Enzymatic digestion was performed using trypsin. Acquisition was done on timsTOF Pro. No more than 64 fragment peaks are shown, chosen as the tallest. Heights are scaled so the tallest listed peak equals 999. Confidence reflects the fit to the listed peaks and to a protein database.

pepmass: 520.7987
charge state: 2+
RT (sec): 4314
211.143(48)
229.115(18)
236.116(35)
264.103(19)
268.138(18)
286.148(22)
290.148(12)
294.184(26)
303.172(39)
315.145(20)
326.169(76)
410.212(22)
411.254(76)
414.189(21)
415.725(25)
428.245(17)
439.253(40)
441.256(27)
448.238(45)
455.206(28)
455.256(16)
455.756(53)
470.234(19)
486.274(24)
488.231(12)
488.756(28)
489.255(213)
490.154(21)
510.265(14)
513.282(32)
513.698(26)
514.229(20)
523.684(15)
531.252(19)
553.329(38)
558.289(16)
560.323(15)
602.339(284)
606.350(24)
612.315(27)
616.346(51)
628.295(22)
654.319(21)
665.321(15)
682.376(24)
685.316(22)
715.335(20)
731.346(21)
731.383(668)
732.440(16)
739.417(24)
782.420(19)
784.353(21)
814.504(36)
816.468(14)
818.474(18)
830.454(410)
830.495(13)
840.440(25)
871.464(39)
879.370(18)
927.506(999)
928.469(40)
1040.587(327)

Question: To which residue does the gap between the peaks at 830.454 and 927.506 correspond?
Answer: Peak-to-peak difference 97.052; matches proline (P), residue mass 97.053.

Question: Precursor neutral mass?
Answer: Using (m/z − 1.00728) × 2, the mass is 1039.583 Da.

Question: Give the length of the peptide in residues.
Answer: Residue count: 8.

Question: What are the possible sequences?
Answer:
  LPVEIWQR (99%)

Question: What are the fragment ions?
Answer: b(2) (211.143), y(2)-NH3 (286.148), y(2) (303.172), internal WQ (315.145), internal PVE (326.169), y(6)++ (415.725), b(4) (439.253), y(7)-H2O++ (455.256), y(3) (489.255), y(4) (602.339), y(5) (731.383), y(6) (830.454), y(7) (927.506), prec (1040.587)

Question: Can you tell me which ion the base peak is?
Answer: m/z 927.506 corresponds to y(7), i.e. the last 7 residues (PVEIWQR), charge 1+.

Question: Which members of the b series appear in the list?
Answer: b2 and b4.

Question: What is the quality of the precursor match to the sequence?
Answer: m/z calculated: 520.7980. Resulting error: +1.3 ppm.

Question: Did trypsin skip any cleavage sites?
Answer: No missed sites.